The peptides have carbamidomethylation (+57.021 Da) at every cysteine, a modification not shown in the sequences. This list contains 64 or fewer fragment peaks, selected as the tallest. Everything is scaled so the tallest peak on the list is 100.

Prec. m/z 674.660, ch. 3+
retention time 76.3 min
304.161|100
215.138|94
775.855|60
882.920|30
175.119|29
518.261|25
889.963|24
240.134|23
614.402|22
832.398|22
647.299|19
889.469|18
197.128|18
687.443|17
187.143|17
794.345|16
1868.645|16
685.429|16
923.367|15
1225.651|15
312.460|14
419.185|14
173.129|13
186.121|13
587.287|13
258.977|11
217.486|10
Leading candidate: GSITLDGKDVLEM(ox)EVDER (confidence 0.99)
Modifications: oxidation on M13 | Formula: C83H140N22O34S | Monoisotopic mass: 2020.9623 Da | Intensity explained: 70% | Bond coverage: 10 of 17 | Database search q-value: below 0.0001 | Protein match: Vegetative protein 296 (sufC, P80866) | Location: 62-79 | Protein's organism: Bacillus subtilis | Observed mass: 2020.958 Da
Ion assignments:
y2 304.161
internal-IT 215.138
y13^2+ 775.855
y15^2+ 882.920
y1 175.119
y4 518.261
b3-18 240.134
y14^2+ 832.398
y5 647.299
internal-IT-18 197.128
internal-IT-28 187.143
y6 794.345
y7 923.367
y3 419.185

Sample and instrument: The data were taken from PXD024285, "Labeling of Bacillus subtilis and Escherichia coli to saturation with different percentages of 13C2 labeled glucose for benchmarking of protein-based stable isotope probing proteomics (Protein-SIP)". The study covers Escherichia coli and Bacillus subtilis subsp. subtilis 6051-HGW. Recorded for this sample: strain: ATCC 6051; material: cells; medium: Bacillus minimal medium with glucose; treatment: glucose-2-13C labeling; dose: 0% 13C2 glucose (natural abundance). Protease for the digest: trypsin. How were the spectra acquired? On Q Exactive Plus, using HCD.